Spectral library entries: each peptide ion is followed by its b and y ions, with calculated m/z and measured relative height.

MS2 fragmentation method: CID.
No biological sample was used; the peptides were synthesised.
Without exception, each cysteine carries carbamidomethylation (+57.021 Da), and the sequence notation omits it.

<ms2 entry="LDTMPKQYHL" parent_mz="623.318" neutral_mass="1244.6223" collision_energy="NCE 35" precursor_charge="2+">
<peaks>
  <peak mass="229.118" height="7.5" annotation="b2"/>
  <peak mass="269.161" height="9.7" annotation="y2"/>
  <peak mass="330.166" height="32.3" annotation="b3"/>
  <peak mass="344.692" height="1.0" annotation="y5++"/>
  <peak mass="393.219" height="27.2" annotation="y6++"/>
  <peak mass="432.224" height="5.4" annotation="y3"/>
  <peak mass="458.739" height="5.7" annotation="y7++"/>
  <peak mass="461.206" height="5.4" annotation="b4"/>
  <peak mass="489.242" height="0.6" annotation="b8++"/>
  <peak mass="509.263" height="87.5" annotation="y8++"/>
  <peak mass="557.771" height="92.5" annotation="b9++"/>
  <peak mass="558.259" height="24.8" annotation="b5"/>
  <peak mass="560.283" height="5.0" annotation="y4"/>
  <peak mass="566.776" height="46.4" annotation="y9++"/>
  <peak mass="686.354" height="0.9" annotation="b6"/>
  <peak mass="688.378" height="3.4" annotation="y5"/>
  <peak mass="785.430" height="100.0" annotation="y6"/>
  <peak mass="814.413" height="4.2" annotation="b7"/>
  <peak mass="916.471" height="12.1" annotation="y7"/>
  <peak mass="977.476" height="18.3" annotation="b8"/>
  <peak mass="1017.519" height="9.0" annotation="y8"/>
  <peak mass="1114.535" height="4.2" annotation="b9"/>
  <peak mass="1132.546" height="1.3" annotation="y9"/>
</peaks>
</ms2>

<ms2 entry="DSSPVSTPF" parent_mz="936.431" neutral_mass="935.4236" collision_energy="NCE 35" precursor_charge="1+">
<peaks>
  <peak mass="263.139" height="1.0" annotation="y2"/>
  <peak mass="290.098" height="0.2" annotation="b3"/>
  <peak mass="364.187" height="3.3" annotation="y3"/>
  <peak mass="387.151" height="0.4" annotation="b4"/>
  <peak mass="451.219" height="2.6" annotation="y4"/>
  <peak mass="486.219" height="7.6" annotation="b5"/>
  <peak mass="550.287" height="0.1" annotation="y5"/>
  <peak mass="573.251" height="1.7" annotation="b6"/>
  <peak mass="647.340" height="23.3" annotation="y6"/>
  <peak mass="674.299" height="100.0" annotation="b7"/>
  <peak mass="734.372" height="4.9" annotation="y7"/>
  <peak mass="771.352" height="2.5" annotation="b8"/>
  <peak mass="821.404" height="0.3" annotation="y8"/>
</peaks>
</ms2>

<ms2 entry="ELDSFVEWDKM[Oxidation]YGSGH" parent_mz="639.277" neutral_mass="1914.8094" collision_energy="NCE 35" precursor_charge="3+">
<peaks>
  <peak mass="213.098" height="1.3" annotation="y2"/>
  <peak mass="243.134" height="1.4" annotation="b2"/>
  <peak mass="260.611" height="2.1" annotation="y5++"/>
  <peak mass="300.130" height="1.5" annotation="y3"/>
  <peak mass="334.129" height="2.9" annotation="y6++"/>
  <peak mass="357.152" height="17.1" annotation="y4"/>
  <peak mass="358.161" height="3.4" annotation="b3"/>
  <peak mass="398.176" height="6.0" annotation="y7++"/>
  <peak mass="445.193" height="1.1" annotation="b4"/>
  <peak mass="455.690" height="15.2" annotation="y8++"/>
  <peak mass="520.215" height="14.5" annotation="y5"/>
  <peak mass="548.729" height="34.8" annotation="y9++"/>
  <peak mass="592.261" height="3.1" annotation="b5"/>
  <peak mass="613.251" height="100.0" annotation="y10++"/>
  <peak mass="625.290" height="7.5" annotation="b10++"/>
  <peak mass="662.785" height="89.0" annotation="y11++"/>
  <peak mass="667.250" height="11.3" annotation="y6"/>
  <peak mass="691.330" height="1.8" annotation="b6"/>
  <peak mass="736.319" height="46.1" annotation="y12++"/>
  <peak mass="779.835" height="25.2" annotation="y13++"/>
  <peak mass="795.345" height="2.6" annotation="y7"/>
  <peak mass="808.851" height="5.9" annotation="b13++"/>
  <peak mass="820.372" height="1.8" annotation="b7"/>
  <peak mass="837.349" height="40.5" annotation="y14++"/>
  <peak mass="852.367" height="3.6" annotation="b14++"/>
  <peak mass="893.891" height="5.1" annotation="y15++"/>
  <peak mass="910.372" height="1.2" annotation="y8"/>
  <peak mass="1006.452" height="0.8" annotation="b8"/>
  <peak mass="1096.452" height="1.1" annotation="y9"/>
  <peak mass="1121.479" height="0.7" annotation="b9"/>
  <peak mass="1249.573" height="0.1" annotation="b10"/>
</peaks>
</ms2>

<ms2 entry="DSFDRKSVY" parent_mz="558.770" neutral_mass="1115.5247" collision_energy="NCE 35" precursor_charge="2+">
<peaks>
  <peak mass="182.081" height="7.1" annotation="y1"/>
  <peak mass="203.066" height="6.0" annotation="b2"/>
  <peak mass="281.150" height="6.1" annotation="y2"/>
  <peak mass="311.135" height="0.1" annotation="b5++"/>
  <peak mass="326.692" height="4.8" annotation="y5++"/>
  <peak mass="350.135" height="3.6" annotation="b3"/>
  <peak mass="368.182" height="2.9" annotation="y3"/>
  <peak mass="375.182" height="2.3" annotation="b6++"/>
  <peak mass="384.206" height="2.9" annotation="y6++"/>
  <peak mass="418.698" height="13.5" annotation="b7++"/>
  <peak mass="457.740" height="22.5" annotation="y7++"/>
  <peak mass="465.162" height="9.7" annotation="b4"/>
  <peak mass="468.233" height="35.4" annotation="b8++"/>
  <peak mass="496.277" height="3.3" annotation="y4"/>
  <peak mass="501.256" height="100.0" annotation="y8++"/>
  <peak mass="621.263" height="5.9" annotation="b5"/>
  <peak mass="652.378" height="31.3" annotation="y5"/>
  <peak mass="749.358" height="31.1" annotation="b6"/>
  <peak mass="767.405" height="11.7" annotation="y6"/>
  <peak mass="836.390" height="8.5" annotation="b7"/>
  <peak mass="914.473" height="4.8" annotation="y7"/>
  <peak mass="935.458" height="7.3" annotation="b8"/>
  <peak mass="1001.505" height="0.1" annotation="y8"/>
</peaks>
</ms2>

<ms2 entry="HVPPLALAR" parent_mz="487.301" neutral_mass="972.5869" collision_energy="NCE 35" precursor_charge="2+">
<peaks>
  <peak mass="175.119" height="0.3" annotation="y1"/>
  <peak mass="216.124" height="0.1" annotation="b4++"/>
  <peak mass="237.135" height="41.2" annotation="b2"/>
  <peak mass="246.156" height="0.1" annotation="y2"/>
  <peak mass="272.184" height="0.1" annotation="y5++"/>
  <peak mass="272.666" height="0.1" annotation="b5++"/>
  <peak mass="308.184" height="0.1" annotation="b6++"/>
  <peak mass="320.711" height="0.1" annotation="y6++"/>
  <peak mass="334.187" height="0.1" annotation="b3"/>
  <peak mass="359.240" height="0.3" annotation="y3"/>
  <peak mass="364.726" height="0.1" annotation="b7++"/>
  <peak mass="369.237" height="12.8" annotation="y7++"/>
  <peak mass="400.245" height="0.2" annotation="b8++"/>
  <peak mass="418.771" height="1.4" annotation="y8++"/>
  <peak mass="430.277" height="0.8" annotation="y4"/>
  <peak mass="543.361" height="0.2" annotation="y5"/>
  <peak mass="544.324" height="0.4" annotation="b5"/>
  <peak mass="615.361" height="0.1" annotation="b6"/>
  <peak mass="640.414" height="0.9" annotation="y6"/>
  <peak mass="728.445" height="0.2" annotation="b7"/>
  <peak mass="737.467" height="100.0" annotation="y7"/>
  <peak mass="799.482" height="0.2" annotation="b8"/>
  <peak mass="836.535" height="1.7" annotation="y8"/>
</peaks>
</ms2>

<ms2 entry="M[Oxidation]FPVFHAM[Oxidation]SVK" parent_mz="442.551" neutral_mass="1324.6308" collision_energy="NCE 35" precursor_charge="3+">
<peaks>
  <peak mass="147.113" height="0.8" annotation="y1"/>
  <peak mass="167.110" height="0.1" annotation="y3++"/>
  <peak mass="246.181" height="0.1" annotation="y2"/>
  <peak mass="295.111" height="16.4" annotation="b2"/>
  <peak mass="333.213" height="0.2" annotation="y3"/>
  <peak mass="344.676" height="22.9" annotation="y6++"/>
  <peak mass="388.183" height="2.2" annotation="b6++"/>
  <peak mass="392.164" height="0.9" annotation="b3"/>
  <peak mass="418.210" height="2.9" annotation="y7++"/>
  <peak mass="467.744" height="5.6" annotation="y8++"/>
  <peak mass="480.249" height="0.7" annotation="y4"/>
  <peak mass="491.232" height="0.7" annotation="b4"/>
  <peak mass="497.220" height="0.5" annotation="b8++"/>
  <peak mass="516.271" height="100.0" annotation="y9++"/>
  <peak mass="540.736" height="0.5" annotation="b9++"/>
  <peak mass="551.286" height="3.5" annotation="y5"/>
  <peak mass="589.805" height="13.3" annotation="y10++"/>
  <peak mass="590.270" height="13.3" annotation="b10++"/>
  <peak mass="638.301" height="1.0" annotation="b5"/>
  <peak mass="688.345" height="1.2" annotation="y6"/>
  <peak mass="835.413" height="2.1" annotation="y7"/>
  <peak mass="934.482" height="0.1" annotation="y8"/>
  <peak mass="993.432" height="0.2" annotation="b8"/>
  <peak mass="1080.464" height="0.1" annotation="b9"/>
</peaks>
</ms2>

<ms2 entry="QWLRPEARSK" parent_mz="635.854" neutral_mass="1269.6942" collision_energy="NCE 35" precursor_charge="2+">
<peaks>
  <peak mass="234.145" height="1.5" annotation="y2"/>
  <peak mass="315.145" height="1.5" annotation="b2"/>
  <peak mass="341.195" height="1.0" annotation="b5++"/>
  <peak mass="344.193" height="1.0" annotation="y6++"/>
  <peak mass="390.246" height="1.4" annotation="y3"/>
  <peak mass="422.243" height="0.7" annotation="y7++"/>
  <peak mass="428.229" height="0.9" annotation="b3"/>
  <peak mass="441.235" height="1.6" annotation="b7++"/>
  <peak mass="461.283" height="13.3" annotation="y4"/>
  <peak mass="478.785" height="1.4" annotation="y8++"/>
  <peak mass="519.286" height="9.3" annotation="b8++"/>
  <peak mass="571.825" height="100.0" annotation="y9++"/>
  <peak mass="584.330" height="7.5" annotation="b4"/>
  <peak mass="681.383" height="0.8" annotation="b5"/>
  <peak mass="687.378" height="3.7" annotation="y6"/>
  <peak mass="810.426" height="15.9" annotation="b6"/>
  <peak mass="843.480" height="0.6" annotation="y7"/>
  <peak mass="881.463" height="1.8" annotation="b7"/>
  <peak mass="956.564" height="0.8" annotation="y8"/>
  <peak mass="1037.564" height="0.2" annotation="b8"/>
  <peak mass="1124.596" height="2.6" annotation="b9"/>
  <peak mass="1142.643" height="1.1" annotation="y9"/>
</peaks>
</ms2>